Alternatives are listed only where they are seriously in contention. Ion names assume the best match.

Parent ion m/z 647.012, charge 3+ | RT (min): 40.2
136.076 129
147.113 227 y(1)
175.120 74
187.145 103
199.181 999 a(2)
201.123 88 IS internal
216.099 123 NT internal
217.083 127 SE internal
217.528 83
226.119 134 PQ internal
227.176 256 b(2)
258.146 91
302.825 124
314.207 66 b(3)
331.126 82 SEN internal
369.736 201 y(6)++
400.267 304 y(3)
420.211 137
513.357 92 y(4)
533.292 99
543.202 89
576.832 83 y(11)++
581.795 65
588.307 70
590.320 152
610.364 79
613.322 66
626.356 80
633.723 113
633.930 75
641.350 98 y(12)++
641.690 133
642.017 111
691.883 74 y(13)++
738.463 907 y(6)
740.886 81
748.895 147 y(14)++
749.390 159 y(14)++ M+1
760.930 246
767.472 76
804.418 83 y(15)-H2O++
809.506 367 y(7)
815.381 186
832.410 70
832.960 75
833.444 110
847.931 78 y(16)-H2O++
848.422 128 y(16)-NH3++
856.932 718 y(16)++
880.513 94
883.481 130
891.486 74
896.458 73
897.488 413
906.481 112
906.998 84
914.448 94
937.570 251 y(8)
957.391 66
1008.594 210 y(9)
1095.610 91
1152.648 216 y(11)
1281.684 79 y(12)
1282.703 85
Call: LISENTEGSAQAPQLPRK
Match confidence: 99%
Also possible: none close
Formula: C82H139N25O29
Bonds covered: 13 of 17
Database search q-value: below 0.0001
Order not shown by the fragments: G8-S9, P13-Q14, P16-R17

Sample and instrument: organism=Mus musculus. The sample: strain: NRAS-mutated mouse melanoma cells; material: cultured melanoma cells; medium: HAM F-12 with 10% fetal bovine serum; extract: anti-ARAF immunoprecipitation, on-bead tryptic digest. Digestion enzyme: trypsin. The mass spectrometer used was Q Exactive HF-X, with HCD as the fragmentation method.